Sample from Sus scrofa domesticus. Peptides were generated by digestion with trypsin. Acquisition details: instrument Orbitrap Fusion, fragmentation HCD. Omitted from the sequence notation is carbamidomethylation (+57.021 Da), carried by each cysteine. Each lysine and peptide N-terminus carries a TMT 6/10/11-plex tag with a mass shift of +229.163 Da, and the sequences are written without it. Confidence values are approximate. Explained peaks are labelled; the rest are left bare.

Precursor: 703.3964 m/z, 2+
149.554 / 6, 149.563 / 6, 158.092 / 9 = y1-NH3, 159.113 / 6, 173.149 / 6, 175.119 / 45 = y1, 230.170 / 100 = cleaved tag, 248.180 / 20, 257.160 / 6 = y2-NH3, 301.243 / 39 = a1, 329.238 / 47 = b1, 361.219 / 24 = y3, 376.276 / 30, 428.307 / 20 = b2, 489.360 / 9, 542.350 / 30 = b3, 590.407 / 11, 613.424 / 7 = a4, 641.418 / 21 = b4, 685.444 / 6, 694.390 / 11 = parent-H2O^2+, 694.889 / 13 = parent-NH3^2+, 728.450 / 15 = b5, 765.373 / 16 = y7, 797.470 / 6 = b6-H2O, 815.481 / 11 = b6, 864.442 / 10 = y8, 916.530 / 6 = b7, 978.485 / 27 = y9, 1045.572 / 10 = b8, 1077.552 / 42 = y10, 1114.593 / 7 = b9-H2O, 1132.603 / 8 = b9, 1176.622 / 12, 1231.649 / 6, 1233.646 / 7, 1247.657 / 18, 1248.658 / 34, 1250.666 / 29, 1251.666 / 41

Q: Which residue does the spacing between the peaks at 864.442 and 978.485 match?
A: The peaks are 114.043 apart, matching asparagine (N) with residue mass 114.043.

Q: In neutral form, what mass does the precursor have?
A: Computed: 1404.778 Da. Method: (m/z − 1.00728) × 2.

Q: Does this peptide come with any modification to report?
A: No modifications to list.

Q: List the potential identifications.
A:
1) VVNVSSTESVR: firm

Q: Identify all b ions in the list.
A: b1, b2, b3, b4, b5, b6, b7, b8 and b9.

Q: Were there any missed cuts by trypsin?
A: No site was missed.

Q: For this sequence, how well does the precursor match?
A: +0.5 ppm, based on a calculated m/z of 703.3961.